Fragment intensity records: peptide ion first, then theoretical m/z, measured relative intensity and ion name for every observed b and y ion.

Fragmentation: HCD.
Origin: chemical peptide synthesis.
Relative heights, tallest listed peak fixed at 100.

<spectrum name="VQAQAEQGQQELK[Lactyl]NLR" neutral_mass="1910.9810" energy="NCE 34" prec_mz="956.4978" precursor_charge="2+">
<ions>
  <ion x="175.12" h="42.2" ann="y(1)+"/>
  <ion x="228.13" h="77.3" ann="b(2)+"/>
  <ion x="288.20" h="17.1" ann="y(2)+"/>
  <ion x="299.17" h="38.4" ann="b(3)+"/>
  <ion x="402.25" h="38.2" ann="y(3)+"/>
  <ion x="427.23" h="6.3" ann="b(4)+"/>
  <ion x="498.27" h="5.6" ann="b(5)+"/>
  <ion x="602.36" h="34.8" ann="y(4)+"/>
  <ion x="627.31" h="5.3" ann="b(6)+"/>
  <ion x="715.45" h="37.1" ann="y(5)+"/>
  <ion x="812.39" h="5.0" ann="b(8)+"/>
  <ion x="844.49" h="31.4" ann="y(6)+"/>
  <ion x="972.55" h="34.3" ann="y(7)+"/>
  <ion x="1100.61" h="14.9" ann="y(8)+"/>
  <ion x="1157.63" h="100.0" ann="y(9)+"/>
  <ion x="1285.69" h="61.7" ann="y(10)+"/>
  <ion x="1414.73" h="54.9" ann="y(11)+"/>
  <ion x="1485.77" h="62.2" ann="y(12)+"/>
  <ion x="1613.82" h="14.3" ann="y(13)+"/>
  <ion x="1684.86" h="28.2" ann="y(14)+"/>
</ions>
</spectrum>

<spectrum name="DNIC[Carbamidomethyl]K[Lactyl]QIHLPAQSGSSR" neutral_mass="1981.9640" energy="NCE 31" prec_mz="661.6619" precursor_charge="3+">
<ions>
  <ion x="175.12" h="41.1" ann="y(1)+"/>
  <ion x="230.08" h="80.6" ann="b(2)+"/>
  <ion x="247.12" h="2.3" ann="y(5)++"/>
  <ion x="262.15" h="5.2" ann="y(2)+"/>
  <ion x="343.16" h="13.5" ann="b(3)+"/>
  <ion x="346.67" h="5.1" ann="y(7)++"/>
  <ion x="395.20" h="13.4" ann="y(8)++"/>
  <ion x="451.74" h="12.7" ann="y(9)++"/>
  <ion x="493.24" h="15.9" ann="y(5)+"/>
  <ion x="520.27" h="16.8" ann="y(10)++"/>
  <ion x="597.80" h="2.4" ann="b(9)++"/>
  <ion x="640.84" h="4.3" ann="y(12)++"/>
  <ion x="692.33" h="4.6" ann="y(7)+"/>
  <ion x="703.31" h="19.1" ann="b(5)+"/>
  <ion x="740.90" h="41.8" ann="y(13)++"/>
  <ion x="789.38" h="100.0" ann="y(8)+"/>
  <ion x="817.90" h="100.0" ann="b(14)++"/>
  <ion x="902.47" h="28.4" ann="y(9)+"/>
  <ion x="1039.53" h="24.9" ann="y(10)+"/>
  <ion x="1152.61" h="2.4" ann="y(11)+"/>
  <ion x="1280.67" h="2.3" ann="y(12)+"/>
</ions>
</spectrum>

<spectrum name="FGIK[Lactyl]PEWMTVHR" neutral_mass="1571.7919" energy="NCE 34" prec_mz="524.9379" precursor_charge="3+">
<ions>
  <ion x="175.12" h="100.0" ann="y(1)+"/>
  <ion x="205.10" h="16.4" ann="b(2)+"/>
  <ion x="312.18" h="22.0" ann="y(2)+"/>
  <ion x="411.25" h="24.5" ann="y(3)+"/>
  <ion x="415.21" h="7.5" ann="y(6)++"/>
  <ion x="512.29" h="93.2" ann="y(4)+"/>
  <ion x="518.30" h="27.6" ann="b(4)+"/>
  <ion x="528.26" h="20.1" ann="y(8)++"/>
  <ion x="628.32" h="22.6" ann="y(9)++"/>
  <ion x="643.33" h="67.0" ann="y(5)+"/>
  <ion x="744.39" h="22.4" ann="b(6)+"/>
  <ion x="829.41" h="49.1" ann="y(6)+"/>
  <ion x="958.46" h="19.5" ann="y(7)+"/>
  <ion x="1055.51" h="54.8" ann="y(8)+"/>
</ions>
</spectrum>

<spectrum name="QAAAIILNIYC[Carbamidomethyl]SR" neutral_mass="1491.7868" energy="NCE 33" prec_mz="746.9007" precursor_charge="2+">
<ions>
  <ion x="136.07" h="12.9" ann="imm. Y"/>
  <ion x="175.12" h="15.7" ann="y(1)+"/>
  <ion x="200.10" h="25.3" ann="b(2)+"/>
  <ion x="262.15" h="3.3" ann="y(2)+"/>
  <ion x="271.14" h="21.9" ann="b(3)+"/>
  <ion x="342.18" h="25.5" ann="b(4)+"/>
  <ion x="422.18" h="9.9" ann="y(3)+"/>
  <ion x="455.26" h="14.0" ann="b(5)+"/>
  <ion x="585.24" h="18.7" ann="y(4)+"/>
  <ion x="698.33" h="11.5" ann="y(5)+"/>
  <ion x="812.37" h="44.5" ann="y(6)+"/>
  <ion x="925.46" h="81.6" ann="y(7)+"/>
  <ion x="1038.54" h="100.0" ann="y(8)+"/>
  <ion x="1151.62" h="46.2" ann="y(9)+"/>
  <ion x="1222.66" h="33.0" ann="y(10)+"/>
  <ion x="1293.70" h="40.3" ann="y(11)+"/>
</ions>
</spectrum>

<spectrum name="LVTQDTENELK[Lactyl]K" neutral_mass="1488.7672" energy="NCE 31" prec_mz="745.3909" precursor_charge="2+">
<ions>
  <ion x="147.11" h="47.9" ann="y(1)+"/>
  <ion x="213.16" h="100.0" ann="b(2)+"/>
  <ion x="314.21" h="19.0" ann="b(3)+"/>
  <ion x="347.23" h="59.9" ann="y(2)+"/>
  <ion x="442.27" h="2.1" ann="b(4)+"/>
  <ion x="460.31" h="30.4" ann="y(3)+"/>
  <ion x="557.29" h="6.5" ann="b(5)+"/>
  <ion x="588.79" h="4.8" ann="y(9)++"/>
  <ion x="589.36" h="16.2" ann="y(4)+"/>
  <ion x="639.31" h="11.9" ann="y(10)++"/>
  <ion x="658.34" h="2.2" ann="b(6)+"/>
  <ion x="672.34" h="1.6" ann="b(11)++"/>
  <ion x="703.40" h="33.6" ann="y(5)+"/>
  <ion x="787.38" h="1.9" ann="b(7)+"/>
  <ion x="832.44" h="20.8" ann="y(6)+"/>
  <ion x="901.43" h="1.3" ann="b(8)+"/>
  <ion x="933.49" h="50.6" ann="y(7)+"/>
  <ion x="1048.52" h="95.0" ann="y(8)+"/>
  <ion x="1143.55" h="0.8" ann="b(10)+"/>
  <ion x="1176.57" h="14.3" ann="y(9)+"/>
  <ion x="1277.62" h="62.5" ann="y(10)+"/>
  <ion x="1343.67" h="1.4" ann="b(11)+"/>
  <ion x="1376.69" h="4.0" ann="y(11)+"/>
</ions>
</spectrum>

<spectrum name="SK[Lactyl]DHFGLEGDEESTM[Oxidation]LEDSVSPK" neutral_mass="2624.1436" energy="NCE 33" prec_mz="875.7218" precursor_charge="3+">
<ions>
  <ion x="147.11" h="28.8" ann="y(1)+"/>
  <ion x="244.17" h="84.2" ann="y(2)+"/>
  <ion x="288.16" h="9.3" ann="b(2)+"/>
  <ion x="331.20" h="91.3" ann="y(3)+"/>
  <ion x="403.18" h="8.8" ann="b(3)+"/>
  <ion x="430.27" h="7.7" ann="y(4)+"/>
  <ion x="493.73" h="9.7" ann="b(8)++"/>
  <ion x="511.25" h="6.0" ann="y(9)++"/>
  <ion x="517.30" h="32.9" ann="y(5)+"/>
  <ion x="540.24" h="22.5" ann="b(4)+"/>
  <ion x="579.76" h="14.8" ann="b(10)++"/>
  <ion x="632.33" h="43.4" ann="y(6)+"/>
  <ion x="644.28" h="10.9" ann="b(11)++"/>
  <ion x="687.31" h="30.1" ann="b(5)+"/>
  <ion x="708.80" h="7.9" ann="b(12)++"/>
  <ion x="744.33" h="22.8" ann="b(6)+"/>
  <ion x="761.37" h="66.9" ann="y(7)+"/>
  <ion x="857.42" h="61.6" ann="b(7)+"/>
  <ion x="874.45" h="100.0" ann="y(8)+"/>
  <ion x="986.46" h="55.5" ann="b(8)+"/>
  <ion x="1021.49" h="35.1" ann="y(9)+"/>
  <ion x="1043.46" h="18.9" ann="y(19)++"/>
  <ion x="1043.48" h="18.9" ann="b(9)+"/>
  <ion x="1122.53" h="23.1" ann="y(10)+"/>
  <ion x="1158.51" h="63.5" ann="b(10)+"/>
  <ion x="1209.57" h="24.4" ann="y(11)+"/>
  <ion x="1287.55" h="48.7" ann="b(11)+"/>
  <ion x="1338.61" h="9.7" ann="y(12)+"/>
  <ion x="1416.59" h="31.3" ann="b(12)+"/>
</ions>
</spectrum>

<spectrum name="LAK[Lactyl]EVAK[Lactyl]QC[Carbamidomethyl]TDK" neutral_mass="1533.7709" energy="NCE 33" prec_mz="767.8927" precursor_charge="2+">
<ions>
  <ion x="147.11" h="28.2" ann="y(1)+"/>
  <ion x="185.13" h="27.2" ann="b(2)+"/>
  <ion x="262.14" h="18.9" ann="y(2)+"/>
  <ion x="363.19" h="25.2" ann="y(3)+"/>
  <ion x="385.24" h="100.0" ann="b(3)+"/>
  <ion x="514.29" h="38.6" ann="b(4)+"/>
</ions>
</spectrum>